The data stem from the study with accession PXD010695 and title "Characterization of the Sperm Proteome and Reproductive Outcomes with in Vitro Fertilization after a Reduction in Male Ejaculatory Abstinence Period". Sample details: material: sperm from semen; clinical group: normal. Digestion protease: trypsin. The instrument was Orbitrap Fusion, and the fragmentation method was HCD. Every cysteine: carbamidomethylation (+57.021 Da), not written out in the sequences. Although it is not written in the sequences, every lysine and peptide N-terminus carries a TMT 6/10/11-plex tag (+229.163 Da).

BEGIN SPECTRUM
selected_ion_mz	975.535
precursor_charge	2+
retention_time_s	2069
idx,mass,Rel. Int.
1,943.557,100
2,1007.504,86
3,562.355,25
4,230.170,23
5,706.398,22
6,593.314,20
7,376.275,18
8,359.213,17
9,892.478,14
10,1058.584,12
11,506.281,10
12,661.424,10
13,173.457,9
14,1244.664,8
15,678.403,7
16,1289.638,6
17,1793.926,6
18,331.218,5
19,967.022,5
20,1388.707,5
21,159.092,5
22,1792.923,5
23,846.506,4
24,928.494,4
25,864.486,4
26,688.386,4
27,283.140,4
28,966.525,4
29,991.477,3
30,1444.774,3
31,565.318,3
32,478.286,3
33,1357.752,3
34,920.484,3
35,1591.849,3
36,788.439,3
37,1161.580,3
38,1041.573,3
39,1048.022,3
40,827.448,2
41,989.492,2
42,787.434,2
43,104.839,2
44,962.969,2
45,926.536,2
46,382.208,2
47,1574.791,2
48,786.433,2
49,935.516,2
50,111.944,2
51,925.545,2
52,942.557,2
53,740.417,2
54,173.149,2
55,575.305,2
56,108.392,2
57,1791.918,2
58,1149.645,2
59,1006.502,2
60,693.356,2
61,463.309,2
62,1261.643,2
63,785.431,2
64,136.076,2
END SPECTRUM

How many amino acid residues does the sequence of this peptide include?
It has 12 residues.

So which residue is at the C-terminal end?
K, lysine.

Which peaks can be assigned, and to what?
376.275: y1 +K; 562.355: y2 +W; 661.424: y3 +V; 846.506: y5 +GQ; 943.557: y6 +P; 1058.584: y7 +D; 1244.664: y8 +W; 1357.752: y9 +L; 1444.774: y10 +S; 1591.849: y11 +F; 359.213: b1 +E; 506.281: b2 +F; 593.314: b3 +S; 706.398: b4 +L; 892.478: b5 +W; 1007.504: b6 +D; 1161.580: b8 +PG; 1289.638: b9 +Q; 1388.707: b10 +V; 1574.791: b11 +W; 926.536: y6-NH3; 575.305: b3-H2O; 688.386: b4-H2O; 989.492: b6-H2O; 331.218: a1; 478.286: a2; 565.318: a3; 678.403: a4; 864.486: a5; 1261.643: a9; 966.525: parent-H2O++; 967.022: parent-NH3++; 283.140: internal PGQ; 382.208: internal PGQV; 159.092: imm W; 230.170: cleaved tag

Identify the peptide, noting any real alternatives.
EFSLWDPGQVWK (very high)

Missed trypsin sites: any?
None present.